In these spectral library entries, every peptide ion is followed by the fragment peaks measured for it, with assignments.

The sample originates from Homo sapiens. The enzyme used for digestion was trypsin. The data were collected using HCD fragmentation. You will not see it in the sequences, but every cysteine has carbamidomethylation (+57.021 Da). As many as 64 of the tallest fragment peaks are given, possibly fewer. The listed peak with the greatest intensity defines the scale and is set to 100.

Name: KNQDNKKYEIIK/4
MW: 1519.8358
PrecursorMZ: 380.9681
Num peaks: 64
110.072 16
120.081 10
129.103 100 y1-18
130.087 39 y1-17
136.076 61 immonium Y
147.113 55 y1
175.120 17
183.114 11
199.181 10
201.125 5
209.092 5
226.084 4
226.120 19 b2-17
248.161 11
260.198 35 y2
293.115 5 int(YE)
298.169 4
303.180 9
305.993 5
340.204 17
340.539 20
344.490 12
345.879 44 y8^3
354.179 9 b3-17
363.198 12
371.161 4
372.207 11
372.457 10
373.282 18 y3
374.722 4
376.711 29 precursor-17^4
376.962 54
397.247 5 y6^2
403.200 4
406.551 10
406.712 8
410.190 5
421.233 5
432.225 5
452.178 11
453.241 5
456.249 10
461.293 12 y7^2
465.255 4
467.711 4
469.206 37 b4-17
469.919 16
484.314 10 y4-18
486.230 21 b4
488.925 4
502.323 12 y4
511.270 12
511.764 20
516.231 28
518.312 4 y8^2
566.284 4 b9-17^2
574.786 5 b9^2
575.288 9
575.827 9 y9^2
611.279 12
622.826 5 b10-17^2
631.341 15 b10^2
665.388 18 y5
812.413 13
Estimated probability: 0.99